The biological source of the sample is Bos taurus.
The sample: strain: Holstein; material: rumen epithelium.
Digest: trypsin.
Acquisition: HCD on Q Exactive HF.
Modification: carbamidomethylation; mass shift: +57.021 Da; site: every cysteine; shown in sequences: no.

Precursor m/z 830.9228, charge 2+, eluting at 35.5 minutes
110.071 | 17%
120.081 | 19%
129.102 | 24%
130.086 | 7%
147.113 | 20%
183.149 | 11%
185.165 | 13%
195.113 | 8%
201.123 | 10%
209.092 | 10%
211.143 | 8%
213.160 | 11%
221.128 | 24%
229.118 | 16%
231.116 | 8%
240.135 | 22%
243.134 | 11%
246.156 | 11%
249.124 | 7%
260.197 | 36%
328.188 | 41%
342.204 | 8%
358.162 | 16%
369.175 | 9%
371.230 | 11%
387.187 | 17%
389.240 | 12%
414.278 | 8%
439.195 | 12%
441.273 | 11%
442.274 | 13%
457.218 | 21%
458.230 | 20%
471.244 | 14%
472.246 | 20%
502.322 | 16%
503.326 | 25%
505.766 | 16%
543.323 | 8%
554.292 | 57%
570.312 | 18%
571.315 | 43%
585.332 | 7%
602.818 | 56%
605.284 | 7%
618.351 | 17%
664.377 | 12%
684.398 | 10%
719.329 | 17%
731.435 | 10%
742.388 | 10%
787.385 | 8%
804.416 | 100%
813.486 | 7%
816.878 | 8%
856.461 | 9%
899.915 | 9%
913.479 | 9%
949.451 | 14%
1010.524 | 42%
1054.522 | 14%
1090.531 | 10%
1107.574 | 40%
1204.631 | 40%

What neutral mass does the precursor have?
1659.831 Da, from (m/z − 1.00728) × 2.

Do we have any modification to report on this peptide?
Yes; cyclisation to pyroglutamate on the N-terminus.

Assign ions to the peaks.
y1 +K: 147.113
y8: 913.479
y9 +P: 1010.524
y9^2: 505.766
y10 +P: 1107.574
y10^2: 554.292
y11 +P: 1204.631
y11^2: 602.818
b2 +[Gln->pyro-Glu]-QP: 209.092
y1-18: 129.102
y1-17: 130.086
b4-18: 439.195
Imm-F: 120.081

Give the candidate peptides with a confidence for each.
[Gln->pyro-Glu]-QPFTPPPGPEQQQVK (99%)

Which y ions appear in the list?
y1, y8, y9, y10 and y11.

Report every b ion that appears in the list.
b2.

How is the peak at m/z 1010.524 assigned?
m/z 1010.524 is assigned as y9, that is, the last 9 residues (PGPEQQQVK), charge 1+.

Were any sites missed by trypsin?
No missed sites.